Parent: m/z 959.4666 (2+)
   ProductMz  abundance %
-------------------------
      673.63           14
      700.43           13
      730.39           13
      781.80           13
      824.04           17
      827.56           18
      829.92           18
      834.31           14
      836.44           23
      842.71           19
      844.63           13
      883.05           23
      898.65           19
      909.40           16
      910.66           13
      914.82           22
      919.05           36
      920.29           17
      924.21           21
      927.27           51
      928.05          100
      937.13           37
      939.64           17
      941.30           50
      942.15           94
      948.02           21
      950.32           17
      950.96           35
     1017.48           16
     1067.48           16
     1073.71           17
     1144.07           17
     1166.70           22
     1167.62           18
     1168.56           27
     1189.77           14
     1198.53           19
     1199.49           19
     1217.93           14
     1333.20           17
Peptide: EMM[Oxidation]EDVTSHLLAEGVLK (confidence 55%) or EM[Oxidation]MEDVTSHLLAEGVLK (confidence 35%)
The doubt is over which residue is modified.
Species: Ceratopteris richardii | Neutral mass: 1916.919 Da
Marked peaks under the best match: 842.71 y8+; 834.31 b7-H2O+; 950.32 prec-H2O++

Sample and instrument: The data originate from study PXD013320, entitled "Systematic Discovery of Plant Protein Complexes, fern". Species: Ceratopteris richardii. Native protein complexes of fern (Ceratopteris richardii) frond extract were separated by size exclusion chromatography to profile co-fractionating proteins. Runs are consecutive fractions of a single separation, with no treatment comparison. Recorded for this sample: run type: fraction series; material: frond extract; extract: native extract, size exclusion chromatography. Proteins were cut into peptides with trypsin. Spectra were acquired on Orbitrap Fusion. Fragment tolerance: 0.5 m/z.